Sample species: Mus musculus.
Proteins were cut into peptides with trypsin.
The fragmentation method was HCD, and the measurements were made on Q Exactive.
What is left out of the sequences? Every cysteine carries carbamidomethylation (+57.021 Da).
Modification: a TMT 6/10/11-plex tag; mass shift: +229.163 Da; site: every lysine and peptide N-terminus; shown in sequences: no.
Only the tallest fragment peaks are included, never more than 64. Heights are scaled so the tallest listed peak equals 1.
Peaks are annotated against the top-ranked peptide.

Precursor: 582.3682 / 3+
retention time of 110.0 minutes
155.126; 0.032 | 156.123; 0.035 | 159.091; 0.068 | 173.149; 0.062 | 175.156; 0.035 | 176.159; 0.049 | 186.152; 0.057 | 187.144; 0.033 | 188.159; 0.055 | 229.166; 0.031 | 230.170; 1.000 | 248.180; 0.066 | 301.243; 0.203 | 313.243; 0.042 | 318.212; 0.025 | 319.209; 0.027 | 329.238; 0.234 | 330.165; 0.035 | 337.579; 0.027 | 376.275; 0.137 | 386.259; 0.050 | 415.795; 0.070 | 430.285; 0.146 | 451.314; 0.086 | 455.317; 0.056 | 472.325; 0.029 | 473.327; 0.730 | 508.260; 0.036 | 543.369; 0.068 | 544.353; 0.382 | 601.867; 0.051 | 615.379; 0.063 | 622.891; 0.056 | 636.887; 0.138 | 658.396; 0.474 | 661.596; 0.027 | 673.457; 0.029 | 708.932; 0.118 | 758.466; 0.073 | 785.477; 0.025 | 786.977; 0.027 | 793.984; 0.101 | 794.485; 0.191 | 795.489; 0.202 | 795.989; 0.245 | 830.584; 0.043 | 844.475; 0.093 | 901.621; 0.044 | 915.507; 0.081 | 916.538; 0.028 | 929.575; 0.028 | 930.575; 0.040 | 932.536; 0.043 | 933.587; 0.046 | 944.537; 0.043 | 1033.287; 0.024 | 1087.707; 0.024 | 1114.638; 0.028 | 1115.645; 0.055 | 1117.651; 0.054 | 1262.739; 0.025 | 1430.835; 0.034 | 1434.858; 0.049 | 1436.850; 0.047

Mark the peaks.
376.275 y1 +K, 473.327 y2 +P, 830.584 y3 +K, 415.795 y3++, 901.621 y4 +A, 451.314 y4++, 1087.707 y5 +W, 544.353 y5++, 601.867 y6++ +D, 708.932 y8++ +TL, 329.238 b1 +V, 430.285 b2 +T, 543.369 b3 +L, 658.396 b4 +D, 844.475 b5 +W, 915.507 b6 +A, 636.887 b7++ +K, 455.317 y2-H2O, 301.243 a1, 330.165 int. TLD, 615.379 int. WAK, 159.091 imm(W), 230.170 intact tag

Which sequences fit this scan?
VTLDWAKPK [very high]

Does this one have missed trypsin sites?
No, none.